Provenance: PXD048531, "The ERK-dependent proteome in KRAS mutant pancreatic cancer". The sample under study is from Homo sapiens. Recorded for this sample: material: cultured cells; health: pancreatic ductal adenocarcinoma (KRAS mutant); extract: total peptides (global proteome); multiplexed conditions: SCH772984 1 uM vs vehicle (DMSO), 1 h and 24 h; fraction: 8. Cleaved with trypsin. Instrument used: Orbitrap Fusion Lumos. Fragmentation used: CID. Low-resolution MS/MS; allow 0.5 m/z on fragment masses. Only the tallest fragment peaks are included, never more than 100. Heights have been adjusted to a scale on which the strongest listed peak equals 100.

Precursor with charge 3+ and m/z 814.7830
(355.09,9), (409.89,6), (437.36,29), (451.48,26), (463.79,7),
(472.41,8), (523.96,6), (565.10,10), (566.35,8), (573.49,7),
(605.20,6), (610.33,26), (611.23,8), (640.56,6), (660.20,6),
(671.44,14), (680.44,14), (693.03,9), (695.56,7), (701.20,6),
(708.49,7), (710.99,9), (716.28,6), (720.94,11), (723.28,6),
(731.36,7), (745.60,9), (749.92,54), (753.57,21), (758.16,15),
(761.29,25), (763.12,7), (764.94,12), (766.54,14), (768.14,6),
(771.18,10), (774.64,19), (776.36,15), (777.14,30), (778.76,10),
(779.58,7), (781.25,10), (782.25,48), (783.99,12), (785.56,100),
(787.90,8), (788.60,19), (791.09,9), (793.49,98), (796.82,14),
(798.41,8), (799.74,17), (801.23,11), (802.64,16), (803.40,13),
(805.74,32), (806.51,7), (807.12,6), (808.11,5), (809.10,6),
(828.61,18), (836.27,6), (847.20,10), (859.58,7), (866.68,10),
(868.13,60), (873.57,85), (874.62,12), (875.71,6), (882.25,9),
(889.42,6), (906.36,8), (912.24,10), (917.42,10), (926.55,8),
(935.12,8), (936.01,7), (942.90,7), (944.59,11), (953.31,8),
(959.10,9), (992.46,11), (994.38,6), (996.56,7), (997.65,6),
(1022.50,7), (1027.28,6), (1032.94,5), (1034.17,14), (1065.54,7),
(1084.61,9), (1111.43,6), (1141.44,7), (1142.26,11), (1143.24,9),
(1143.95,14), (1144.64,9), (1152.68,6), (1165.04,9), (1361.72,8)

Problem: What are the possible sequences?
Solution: [TMTpro]-IM[Oxidation]DVGWPELHAPPLDK[TMTpro] (99%)

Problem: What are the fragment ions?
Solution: y5^2 at 437.36; y1 at 451.48; y2 at 566.35; b3 at 680.44; y10^2 at 710.99; b10^2 at 749.92; y4 or b11-H2O^2 at 776.36; b11^2 at 785.56; y5 at 873.57; y5 M+1 at 874.62; y13^2 at 882.25; y6-H2O at 926.55; y6 at 944.59; b15^2 at 996.56; b6 at 1022.50; b9 at 1361.72